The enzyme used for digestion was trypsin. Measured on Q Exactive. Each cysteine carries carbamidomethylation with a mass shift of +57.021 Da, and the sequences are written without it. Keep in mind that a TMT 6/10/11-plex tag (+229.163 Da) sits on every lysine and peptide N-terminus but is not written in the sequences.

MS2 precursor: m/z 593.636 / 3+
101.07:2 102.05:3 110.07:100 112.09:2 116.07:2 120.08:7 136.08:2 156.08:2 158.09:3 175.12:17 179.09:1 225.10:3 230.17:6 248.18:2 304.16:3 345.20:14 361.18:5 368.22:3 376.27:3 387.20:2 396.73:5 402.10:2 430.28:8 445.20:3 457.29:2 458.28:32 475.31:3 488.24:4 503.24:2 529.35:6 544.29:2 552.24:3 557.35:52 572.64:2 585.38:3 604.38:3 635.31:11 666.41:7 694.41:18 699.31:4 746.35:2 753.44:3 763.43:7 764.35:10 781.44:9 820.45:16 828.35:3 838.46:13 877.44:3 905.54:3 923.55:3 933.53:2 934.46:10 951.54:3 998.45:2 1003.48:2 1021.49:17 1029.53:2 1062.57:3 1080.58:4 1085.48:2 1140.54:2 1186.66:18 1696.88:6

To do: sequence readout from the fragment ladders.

The precursor, m/z 593.636 with charge state 3+, has neutral mass 1777.886 Da.

From a start of water plus a proton (19.018), the y ions read from the C-terminal end:
y1 175.12: +156.10 = R
y2 304.16: +129.04 = E
y4 552.24: +248.08 = a gap, perhaps M(+15.99) + T
y5 699.31: +147.07 = F
y6 828.35: +129.04 = E
y8 998.45: +170.10 = a gap, perhaps A + V, or G + L/I
y9 1085.48: +87.03 = S
Step from the final y ion to the whole peptide (MH+): 693.41 = a gap, not read here

b-ion ladder, read starting at the N-terminus, from a single proton (1.007):
b1 345.20: +344.19 = D with the terminal +229.16
b2 458.28: +113.08 = L/I
b3 557.35: +99.07 = V
b4 694.41: +137.06 = H
b5 781.44: +87.03 = S
b6 838.46: +57.02 = G
b7 951.54: +113.08 = L/I
b8 1080.58: +129.04 = E

These singly charged ions give only part of the sequence: DLVHSGLEF<gap 248.08>ER. Mass does not tell L from I, so L stands for either.

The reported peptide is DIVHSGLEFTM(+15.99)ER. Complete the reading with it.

Gap 248.08 -> TM(+15.99) (248.083)
Whole peptide: calculated 1777.887 Da, measured 1777.886.

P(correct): 0.99
Explained peaks:
- 102.05: imm(E)
- 110.07: imm(H)
- 112.09: imm(R-NH3)
- 120.08: imm(F)
- 158.09: y1-NH3
- 175.12: y1
- 225.10: HS internal
- 230.17: cleaved tag
- 304.16: y2
- 345.20: b1
- 387.20: y3-CH4SO
- 430.28: a2
- 458.28: b2
- 488.24: y4-CH4SO
- 529.35: a3
- 552.24: y4
- 557.35: b3
- 635.31: y5-CH4SO
- 666.41: a4
- 694.41: b4
- 699.31: y5
- 753.44: a5
- 763.43: b5-H2O
- 764.35: y6-CH4SO
- 781.44: b5
- 820.45: b6-H2O
- 828.35: y6
- 838.46: b6
- 877.44: y7-CH4SO
- 923.55: a7
- 933.53: b7-H2O
- 934.46: y8-CH4SO
- 951.54: b7
- 998.45: y8
- 1021.49: y9-CH4SO
- 1062.57: b8-H2O
- 1080.58: b8
- 1085.48: y9